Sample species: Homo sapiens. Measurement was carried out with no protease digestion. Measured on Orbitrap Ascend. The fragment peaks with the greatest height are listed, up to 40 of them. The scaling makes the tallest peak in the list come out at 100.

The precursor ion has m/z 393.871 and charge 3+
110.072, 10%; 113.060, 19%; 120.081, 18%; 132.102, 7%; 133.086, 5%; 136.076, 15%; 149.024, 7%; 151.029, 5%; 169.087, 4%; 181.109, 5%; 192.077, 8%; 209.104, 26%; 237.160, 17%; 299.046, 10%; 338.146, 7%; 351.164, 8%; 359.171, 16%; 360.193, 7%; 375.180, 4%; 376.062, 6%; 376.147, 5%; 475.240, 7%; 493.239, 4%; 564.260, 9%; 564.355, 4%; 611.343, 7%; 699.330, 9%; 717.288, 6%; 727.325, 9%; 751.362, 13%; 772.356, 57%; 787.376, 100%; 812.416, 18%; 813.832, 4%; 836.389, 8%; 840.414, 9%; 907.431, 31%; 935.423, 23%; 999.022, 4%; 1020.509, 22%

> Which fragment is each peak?
132.102 [y1+], 564.355 [y4+], 209.104 [b2+], 338.146 [b3+], 772.356 [b6+], 935.423 [b7+], 181.109 [a2+], 907.431 [a7+], 564.260 [int EFMR], 110.072 [H immonium], 120.081 [F immonium], 136.076 [Y immonium]

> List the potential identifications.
{"AHEFMRYLL": "99%"}

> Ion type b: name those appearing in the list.
b2, b3, b6 and b7.

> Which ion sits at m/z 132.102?
What appears at m/z 132.102 is y1+, namely the last residue (L), charge 1+.

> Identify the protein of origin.
Ubiquitin carboxyl-terminal hydrolase 3 (USP3, Q9Y6I4), residues 261 to 269.